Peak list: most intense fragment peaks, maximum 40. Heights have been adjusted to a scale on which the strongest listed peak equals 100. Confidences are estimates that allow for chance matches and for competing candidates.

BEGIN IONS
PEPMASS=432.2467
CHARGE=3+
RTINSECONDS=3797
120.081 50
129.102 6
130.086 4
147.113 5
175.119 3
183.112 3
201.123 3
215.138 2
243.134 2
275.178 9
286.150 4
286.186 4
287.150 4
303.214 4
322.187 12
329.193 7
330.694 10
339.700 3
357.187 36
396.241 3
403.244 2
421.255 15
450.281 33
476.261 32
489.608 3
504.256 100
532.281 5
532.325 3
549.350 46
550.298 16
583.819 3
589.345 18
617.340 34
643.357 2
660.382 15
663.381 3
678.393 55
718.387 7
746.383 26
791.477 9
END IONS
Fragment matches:
y1	147.11
y2	303.21
y3	450.28
y4	549.35
y4++	275.18
y5	678.39
y5++	339.70
y6	791.48
y6++	396.24
b2	286.15
b3	357.19
b4	504.26
b5	617.34
b6	746.38
y1-H2O	129.10
y1-NH3	130.09
y2-NH3	286.19
y4-NH3	532.33
y5-H2O	660.38
y5-H2O++	330.69
a3	329.19
a4	476.26
a5	589.35
a6	718.39
int(LE-CO)	215.14
int(LE)	243.13
int(VFR)	403.24
imm(F)	120.08
Matches:
1) REAFLEVFRK	99%
Modifications: none; Formula: C60H95N17O15; Calculated monoisotopic mass: 1293.7194 Da; Error: -0.8 ppm; Cleavages seen: 8 of 9; Organism: Trichoplusia ni; Precursor neutral mass: 1293.718 Da; Order not fixed by the main ion series: R1-E2

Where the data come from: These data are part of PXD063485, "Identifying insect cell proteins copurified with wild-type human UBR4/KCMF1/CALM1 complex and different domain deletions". The sample is from Trichoplusia ni. Recorded for this sample: strain: High Five cells; material: purified recombinant human UBR4/KCMF1/CALM1 complex with copurified insect proteins; extract: HisTrap affinity and size-exclusion purification. Digestion: trypsin. Data were collected with HCD fragmentation on Orbitrap Exploris 480.